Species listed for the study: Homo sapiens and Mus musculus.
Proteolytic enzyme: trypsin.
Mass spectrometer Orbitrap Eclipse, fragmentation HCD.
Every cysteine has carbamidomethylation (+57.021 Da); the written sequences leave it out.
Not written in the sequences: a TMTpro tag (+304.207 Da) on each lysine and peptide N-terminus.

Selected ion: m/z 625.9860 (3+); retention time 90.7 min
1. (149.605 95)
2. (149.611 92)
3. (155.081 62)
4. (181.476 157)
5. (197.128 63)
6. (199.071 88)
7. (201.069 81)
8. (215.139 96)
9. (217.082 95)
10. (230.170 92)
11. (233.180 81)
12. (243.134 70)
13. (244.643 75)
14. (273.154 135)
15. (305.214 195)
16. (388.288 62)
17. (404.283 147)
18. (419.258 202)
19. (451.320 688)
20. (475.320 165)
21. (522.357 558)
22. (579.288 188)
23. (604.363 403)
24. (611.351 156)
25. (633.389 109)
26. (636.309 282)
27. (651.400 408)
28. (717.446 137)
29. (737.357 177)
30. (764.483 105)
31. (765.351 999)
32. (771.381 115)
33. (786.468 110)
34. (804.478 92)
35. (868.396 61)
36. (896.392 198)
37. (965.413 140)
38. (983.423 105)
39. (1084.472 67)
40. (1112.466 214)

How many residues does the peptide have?
Number of residues: 11.

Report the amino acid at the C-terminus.
K, that is, lysine.

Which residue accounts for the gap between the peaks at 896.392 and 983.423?
A difference of 87.031 is observed; it matches serine (S), residue mass 87.032.

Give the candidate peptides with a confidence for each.
* NCGEMSEIEAK - 99%

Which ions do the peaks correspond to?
{"765.351": "b(4)", "451.320": "y(1)", "522.357": "y(2)", "651.400": "y(3)", "636.309": "b(3)", "1112.466": "b(7)", "419.258": "b(1)", "896.392": "b(5)", "305.214": "cleaved tag", "579.288": "b(2)", "737.357": "a(4)", "965.413": "b(6)-H2O", "633.389": "y(3)-H2O", "983.423": "b(6)", "764.483": "y(4)", "215.139": "internal-EI-CO", "217.082": "internal-SE", "199.071": "internal-SE-H2O", "243.134": "internal-EI", "1084.472": "a(7)", "868.396": "a(5)"}
Likely co-fragmented peptide: VAELSATQCCK (3+), giving b(2) 475.320, b(3) 604.363, y(2) 611.351, b(4) 717.446, y(3) 771.381, b(5) 804.478